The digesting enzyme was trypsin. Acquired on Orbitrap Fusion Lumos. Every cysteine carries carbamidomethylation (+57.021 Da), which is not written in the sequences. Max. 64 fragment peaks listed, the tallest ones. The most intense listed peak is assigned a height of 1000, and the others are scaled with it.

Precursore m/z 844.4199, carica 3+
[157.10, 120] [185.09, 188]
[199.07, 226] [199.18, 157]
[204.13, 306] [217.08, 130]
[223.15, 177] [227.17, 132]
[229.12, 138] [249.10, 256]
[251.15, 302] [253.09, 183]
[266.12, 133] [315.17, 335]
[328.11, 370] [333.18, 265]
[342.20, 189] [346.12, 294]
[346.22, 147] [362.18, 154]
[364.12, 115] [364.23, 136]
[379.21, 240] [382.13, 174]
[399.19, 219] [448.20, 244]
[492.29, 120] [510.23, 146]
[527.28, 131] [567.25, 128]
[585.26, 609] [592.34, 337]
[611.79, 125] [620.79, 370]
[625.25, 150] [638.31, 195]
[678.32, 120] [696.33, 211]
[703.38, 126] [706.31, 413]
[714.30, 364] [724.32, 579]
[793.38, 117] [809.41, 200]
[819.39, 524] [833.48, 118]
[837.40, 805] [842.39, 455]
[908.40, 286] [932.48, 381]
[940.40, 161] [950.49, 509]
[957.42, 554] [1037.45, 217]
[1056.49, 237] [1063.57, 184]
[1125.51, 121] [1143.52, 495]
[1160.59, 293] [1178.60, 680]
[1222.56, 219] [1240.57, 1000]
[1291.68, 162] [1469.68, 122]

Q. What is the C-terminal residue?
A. Lysine (K).

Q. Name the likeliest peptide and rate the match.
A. ESEIQHLLIDLPSVDKEHDEGK
Match confidence: high

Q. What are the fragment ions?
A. 204.13 [y2], 333.18 [y3], 448.20 [y4], 585.26 [y5], 714.30 [y6], 842.39 [y7], 957.42 [y8], 1056.49 [y9], 1143.52 [y10], 1240.57 [y11], 620.79 [y11(2+)], 217.08 [b2], 346.12 [b3], 724.32 [b6], 837.40 [b7], 950.49 [b8], 1063.57 [b9], 1178.60 [b10], 1291.68 [b11], 315.17 [y3-H2O], 567.25 [y5-H2O], 940.40 [y8-NH3], 1125.51 [y10-H2O], 1222.56 [y11-H2O], 611.79 [y11-H2O(2+)], 199.07 [b2-H2O], 328.11 [b3-H2O], 706.31 [b6-H2O], 819.39 [b7-H2O], 932.48 [b8-H2O], 1160.59 [b10-H2O], 696.33 [a6], 809.41 [a7], 157.10 [int(PS-CO)], 185.09 [int(PS)], 199.18 [int(LL-CO)], 223.15 [int(HL-CO)], 227.17 [int(LL)], 229.12 [int(ID)], 251.15 [int(HL)], 253.09 [int(HD)], 266.12 [int(QH)], 342.20 [int(LID)], 364.12 [int(EHD-H2O)], 364.23 [int(HLL)], 379.21 [int(IQH)], 382.13 [int(EHD)], 399.19 [int(PSVD)], 492.29 [int(IQHL)], 510.23 [int(DKEH)], 527.28 [int(PSVDK)]

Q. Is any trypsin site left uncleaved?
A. The missed-cleavage count is 1, with no cut after K16.

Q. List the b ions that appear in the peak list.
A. b2, b3, b6, b7, b8, b9, b10 and b11.

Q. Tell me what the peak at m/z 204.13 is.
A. The identity of the m/z 204.13 peak is y2: the last 2 residues (GK), charge 1+.

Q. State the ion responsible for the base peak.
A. The signal at m/z 1240.57 corresponds to y11, namely the last 11 residues (PSVDKEHDEGK), charge 1+.